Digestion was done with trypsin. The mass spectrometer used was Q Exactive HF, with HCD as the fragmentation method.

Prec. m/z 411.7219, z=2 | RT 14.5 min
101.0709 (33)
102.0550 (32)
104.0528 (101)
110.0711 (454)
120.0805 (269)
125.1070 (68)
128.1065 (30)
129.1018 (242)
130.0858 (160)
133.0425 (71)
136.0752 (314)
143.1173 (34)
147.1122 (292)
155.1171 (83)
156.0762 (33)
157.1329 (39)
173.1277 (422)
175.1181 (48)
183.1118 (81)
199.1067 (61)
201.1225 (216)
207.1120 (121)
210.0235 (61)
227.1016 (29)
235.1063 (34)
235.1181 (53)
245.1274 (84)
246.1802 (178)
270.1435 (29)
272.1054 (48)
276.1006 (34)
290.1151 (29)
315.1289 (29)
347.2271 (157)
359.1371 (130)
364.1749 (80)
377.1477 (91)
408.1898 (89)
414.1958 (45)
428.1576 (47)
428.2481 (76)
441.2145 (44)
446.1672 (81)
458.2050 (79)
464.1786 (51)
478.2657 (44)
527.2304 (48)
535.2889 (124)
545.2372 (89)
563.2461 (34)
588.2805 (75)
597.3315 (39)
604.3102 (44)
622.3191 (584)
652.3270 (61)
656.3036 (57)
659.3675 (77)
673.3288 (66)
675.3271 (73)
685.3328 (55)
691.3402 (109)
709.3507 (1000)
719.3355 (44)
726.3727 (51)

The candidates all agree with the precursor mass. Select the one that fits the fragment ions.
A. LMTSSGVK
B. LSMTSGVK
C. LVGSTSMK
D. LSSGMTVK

Choice D, LSSGMTVK. Count of matched b and y ions: 4 for A, 5 for B, 2 for C and 8 for D.

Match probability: 0.99
Peak annotations: 147.1122 y1, 246.1802 y2, 347.2271 y3, 478.2657 y4, 535.2889 y5, 622.3191 y6, 709.3507 y7, 201.1225 b2, 129.1018 y1-H2O, 130.0858 y1-NH3, 604.3102 y6-H2O, 691.3402 y7-H2O, 183.1118 b2-H2O, 270.1435 b3-H2O, 458.2050 b5-H2O, 173.1277 a2, 272.1054 GMT-H2O internal, 276.1006 SGM internal, 290.1151 GMT internal, 377.1477 SGMT internal, 104.0528 imm M